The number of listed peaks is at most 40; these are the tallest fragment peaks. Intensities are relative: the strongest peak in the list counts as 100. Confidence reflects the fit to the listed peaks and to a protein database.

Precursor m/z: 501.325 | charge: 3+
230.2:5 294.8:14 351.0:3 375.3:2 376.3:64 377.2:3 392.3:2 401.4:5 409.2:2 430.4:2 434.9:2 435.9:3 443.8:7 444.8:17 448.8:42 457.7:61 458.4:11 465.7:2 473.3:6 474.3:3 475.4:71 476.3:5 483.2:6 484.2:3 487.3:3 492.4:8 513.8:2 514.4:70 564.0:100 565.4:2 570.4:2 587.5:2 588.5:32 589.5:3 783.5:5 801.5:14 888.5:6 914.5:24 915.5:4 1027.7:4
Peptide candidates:
  [+229.1629]-ELIDTILVK[+229.1629] (70%)
  [+229.1629]-GRVMQIIVK[+229.1629] (25%)
Neutral mass: 1500.953 Da
Annotation, assuming the first: 294.8 y3 2+ | 351.0 b4 2+ | 376.3 y1 | 377.2 y1 13C | 401.4 b5 2+ | 448.8 b6-H2O 2+ | 457.7 b6 2+ | 475.4 y2 | 476.3 y2 13C | 514.4 b7 2+ | 564.0 b8 2+ | 570.4 y3-H2O | 588.5 y3 | 589.5 y3 13C | 783.5 b5-H2O | 801.5 b5 | 914.5 b6 | 915.5 b6 13C | 1027.7 b7

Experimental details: Species sampled: Homo sapiens. Experimental condition: fraction: 18. Protease used: trypsin. Instrument: Orbitrap Fusion Lumos (fragmentation by CID). Fragment m/z values are accurate only to about 0.5.